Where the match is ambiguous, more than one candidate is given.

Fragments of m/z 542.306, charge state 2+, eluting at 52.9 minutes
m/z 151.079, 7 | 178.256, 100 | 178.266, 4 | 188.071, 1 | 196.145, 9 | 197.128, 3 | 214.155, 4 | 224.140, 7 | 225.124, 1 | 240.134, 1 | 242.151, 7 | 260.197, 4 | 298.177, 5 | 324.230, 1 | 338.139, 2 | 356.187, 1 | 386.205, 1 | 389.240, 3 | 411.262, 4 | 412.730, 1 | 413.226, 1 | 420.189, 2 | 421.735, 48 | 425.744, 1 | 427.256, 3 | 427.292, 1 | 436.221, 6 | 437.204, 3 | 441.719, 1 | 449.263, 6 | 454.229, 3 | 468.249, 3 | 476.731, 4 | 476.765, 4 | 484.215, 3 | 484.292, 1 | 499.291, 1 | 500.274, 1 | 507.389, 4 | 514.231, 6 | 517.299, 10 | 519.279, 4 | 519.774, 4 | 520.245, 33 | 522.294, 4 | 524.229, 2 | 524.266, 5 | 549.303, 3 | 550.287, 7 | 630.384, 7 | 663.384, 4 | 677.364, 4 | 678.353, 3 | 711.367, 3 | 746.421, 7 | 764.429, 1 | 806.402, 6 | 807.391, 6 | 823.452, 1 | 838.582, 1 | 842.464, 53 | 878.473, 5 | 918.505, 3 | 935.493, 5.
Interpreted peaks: y2 +KL = 260.197; y3 +E = 389.240; y4 +Q = 517.299; y5 +I = 630.384; y7 +PD = 842.464; y7^2 = 421.735; b2 +QL = 242.151; b4 +PD = 454.229; b8^2 = 476.765; y4-H2O = 499.291; y4-NH3 = 500.274; y7-H2O^2 = 412.730; y7-NH3^2 = 413.226; b2-H2O = 224.140; b2-NH3 = 225.124; b4-H2O = 436.221; b4-NH3 = 437.204; b5-H2O = 549.303; b5-NH3 = 550.287; b6-H2O = 677.364; b6-NH3 = 678.353; b7-H2O = 806.402; b7-NH3 = 807.391; b8-NH3 = 935.493; b8-NH3^2 = 468.249; a2 = 214.155; internal-QEK = 386.205; internal-PDIQEK = 711.367
Leading candidate: QLPDIQEKL
How sure: almost certain, 99%
Modified residues: none
Chemical formula: C48H82N12O16
Calculated mass: 1082.5972 Da
Protein's organism: Homo sapiens
Order not fixed by the main ion series: Q1-L2, P3-D4

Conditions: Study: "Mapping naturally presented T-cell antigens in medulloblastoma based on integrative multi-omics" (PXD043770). Derived from Homo sapiens. Sample conditions: material: brain tumor tissue; clinical group: medulloblastoma; extract: HLA class I immunoprecipitation (W6/32). The peptides were analyzed without enzymatic digestion. The spectra come from Orbitrap Fusion Lumos, and fragmentation was by CID.